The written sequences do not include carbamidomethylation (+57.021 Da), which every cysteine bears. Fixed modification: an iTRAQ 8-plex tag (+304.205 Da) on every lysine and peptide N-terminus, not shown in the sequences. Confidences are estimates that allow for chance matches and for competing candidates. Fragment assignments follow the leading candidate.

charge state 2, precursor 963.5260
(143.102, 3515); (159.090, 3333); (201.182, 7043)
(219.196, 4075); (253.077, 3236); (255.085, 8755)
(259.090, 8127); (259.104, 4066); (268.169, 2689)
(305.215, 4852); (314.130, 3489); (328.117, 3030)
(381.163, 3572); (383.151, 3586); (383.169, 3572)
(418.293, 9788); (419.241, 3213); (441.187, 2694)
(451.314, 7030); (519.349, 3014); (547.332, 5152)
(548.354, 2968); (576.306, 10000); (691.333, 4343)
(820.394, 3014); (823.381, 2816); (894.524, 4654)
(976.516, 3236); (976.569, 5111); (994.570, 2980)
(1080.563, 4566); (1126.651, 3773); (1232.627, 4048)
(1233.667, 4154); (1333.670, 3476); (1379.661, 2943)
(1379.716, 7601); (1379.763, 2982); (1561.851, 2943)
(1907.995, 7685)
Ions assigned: y5 = 576.306, y6 +D = 691.333, y7 +E = 820.394, y11 = 1232.627, y12 +F = 1379.716, b1 +L = 418.293, b2 +E = 547.332, b5 +FTV = 894.524, a2 = 519.349
Proposed peptide: LEFTVVLEDVTSNR
Confidence in the match: 0.99
Mods: only the fixed ones
Precursor mass error: -2.0 ppm
Intensity explained: 28%
Cleavages seen: 7 of 13
Protein: Protein argonaute (Ahy_A07g031552, A0A445C479)
Location: 136-149
Species: Arachis hypogaea
Observed mass: 1925.037 Da
Stretches of unproven order: T4-V5, V6-L7, V10-R14

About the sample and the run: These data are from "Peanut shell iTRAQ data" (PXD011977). Organism(s): Arachis hypogaea. Conditions of this sample: run type: fraction series; material: shell; extract: high-pH reversed-phase peptide fraction; itraq channels: mixed treatment conditions. The peptides result from digestion with trypsin. Instrument of acquisition: TripleTOF 5600.